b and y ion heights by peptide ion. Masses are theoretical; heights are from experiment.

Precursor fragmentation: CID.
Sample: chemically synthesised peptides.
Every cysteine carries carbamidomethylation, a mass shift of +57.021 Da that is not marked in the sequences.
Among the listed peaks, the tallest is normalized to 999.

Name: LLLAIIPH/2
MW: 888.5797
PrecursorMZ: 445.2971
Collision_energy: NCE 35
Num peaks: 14
156.08 20 y1
227.18 529 b2
253.13 90 y2
332.21 190 y6(2+)
340.26 190 b3
366.21 260 y3
388.76 30 y7(2+)
411.30 210 b4
479.30 300 y4
524.38 210 b5
550.33 320 y5
637.46 40 b6
663.42 999 y6
776.50 10 y7

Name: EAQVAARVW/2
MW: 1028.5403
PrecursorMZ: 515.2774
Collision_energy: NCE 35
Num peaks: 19
201.09 30 b2
205.10 929 y1
301.67 10 y5(2+)
304.17 250 y2
329.15 160 b3
363.70 40 b7(2+)
413.23 100 b8(2+)
415.24 230 y7(2+)
428.21 200 b4
450.76 40 y8(2+)
460.27 509 y3
499.25 250 b5
531.30 729 y4
570.29 110 b6
602.34 999 y5
701.41 370 y6
726.39 170 b7
825.46 519 b8
829.47 140 y7

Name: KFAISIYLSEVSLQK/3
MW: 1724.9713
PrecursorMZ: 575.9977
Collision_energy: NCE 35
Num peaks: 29
275.17 70 y2
276.17 10 b2
330.71 10 b6(2+)
347.21 10 b3
352.20 10 y6(2+)
388.26 190 y3
395.72 160 y7(2+)
412.24 130 b7(2+)
452.26 120 y8(2+)
460.29 130 b4
468.78 170 b8(2+)
475.29 729 y4
512.30 160 b9(2+)
533.79 90 y9(2+)
547.32 70 b5
590.33 10 y10(2+)
626.35 280 b11(2+)
633.85 20 y11(2+)
660.41 290 b6
669.87 150 b12(2+)
703.40 230 y6
725.91 50 y13(2+)
790.43 999 y7
799.45 30 y14(2+)
823.47 380 b7
903.51 90 y8
936.56 130 b8
1023.59 40 b9
1152.63 60 b10

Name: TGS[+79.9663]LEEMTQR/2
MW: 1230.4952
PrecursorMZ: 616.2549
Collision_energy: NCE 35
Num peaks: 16
175.12 10 y1
303.18 40 y2
326.07 20 b3
404.23 140 y3
453.72 10 y7(2+)
535.27 130 y4
537.22 20 y8(2+)
565.73 40 y9(2+)
568.20 999 b5
664.31 190 y5
697.24 20 b6
793.35 130 y6
828.28 20 b7
906.43 30 y7
1057.39 10 b9
1073.43 10 y8

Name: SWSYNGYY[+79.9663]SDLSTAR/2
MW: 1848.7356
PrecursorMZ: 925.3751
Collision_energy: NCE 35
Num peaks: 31
274.12 60 b2
347.20 140 y3
361.15 50 b3
434.24 420 y4
496.71 20 y8(2+)
524.21 20 b4
547.32 210 y5
578.24 20 y9(2+)
606.75 30 y10(2+)
638.26 90 b5
662.35 140 y6
663.77 180 y11(2+)
695.28 40 b6
745.30 290 y12(2+)
749.38 490 y7
788.82 430 y13(2+)
858.34 120 b7
881.86 70 y14(2+)
992.41 809 y8
1101.37 80 b8
1155.47 340 y9
1188.40 40 b9
1212.49 999 y10
1303.43 70 b10
1326.54 549 y11
1416.51 120 b11
1489.60 130 y12
1503.55 40 b12
1576.63 200 y13
1604.59 40 b13
1675.63 40 b14

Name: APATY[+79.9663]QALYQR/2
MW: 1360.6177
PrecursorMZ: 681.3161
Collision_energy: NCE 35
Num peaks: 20
240.13 50 b3
303.18 190 y2
341.18 40 b4
466.24 769 y3
511.23 20 y7(2+)
561.75 100 y8(2+)
579.32 350 y4
584.21 100 b5
597.27 350 y9(2+)
645.80 999 y10(2+)
650.36 330 y5
712.27 120 b6
778.42 320 y6
783.31 120 b7
896.39 290 b8
1021.45 300 y7
1059.45 120 b9
1122.50 400 y8
1187.51 70 b10
1193.54 280 y9

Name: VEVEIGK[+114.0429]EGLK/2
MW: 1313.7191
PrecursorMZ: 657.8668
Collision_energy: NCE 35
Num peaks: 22
229.12 290 b2
260.20 20 y2
317.22 90 y3
328.19 130 b3
429.76 90 y7(2+)
446.26 120 y4
457.23 200 b4
494.28 20 y8(2+)
528.27 10 b9(2+)
543.81 819 y9(2+)
570.31 170 b5
608.33 110 y10(2+)
627.33 50 b6
688.40 120 y5
745.42 999 y6
858.50 509 y7
869.47 70 b7
987.55 370 y8
998.52 70 b8
1055.54 20 b9
1086.62 270 y9
1168.62 100 b10

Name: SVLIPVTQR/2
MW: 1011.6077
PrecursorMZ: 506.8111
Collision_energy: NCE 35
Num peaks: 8
187.11 50 b2
300.19 350 b3
357.22 20 y6(2+)
404.23 10 y3
413.28 599 b4
600.35 999 y5
713.43 110 y6
826.51 110 y7

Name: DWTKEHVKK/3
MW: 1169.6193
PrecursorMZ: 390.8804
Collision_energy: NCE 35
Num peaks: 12
147.11 30 y1
187.64 10 y3(2+)
256.17 30 y4(2+)
275.21 30 y2
302.11 60 b2
374.28 60 y3
384.74 999 y6(2+)
435.26 290 y7(2+)
511.34 10 y4
512.76 70 b8(2+)
528.30 30 y8(2+)
640.38 10 y5

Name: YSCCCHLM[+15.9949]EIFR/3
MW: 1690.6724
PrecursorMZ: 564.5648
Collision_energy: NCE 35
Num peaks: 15
175.12 10 y1
251.10 90 b2
322.19 20 y2
411.13 20 b3
412.72 20 y6(2+)
435.27 40 y3
481.25 460 y7(2+)
491.17 30 b7(2+)
629.21 10 b9(2+)
641.28 290 y9(2+)
711.35 40 y5
721.30 999 y10(2+)
764.81 679 y11(2+)
824.43 20 y6
868.25 10 b6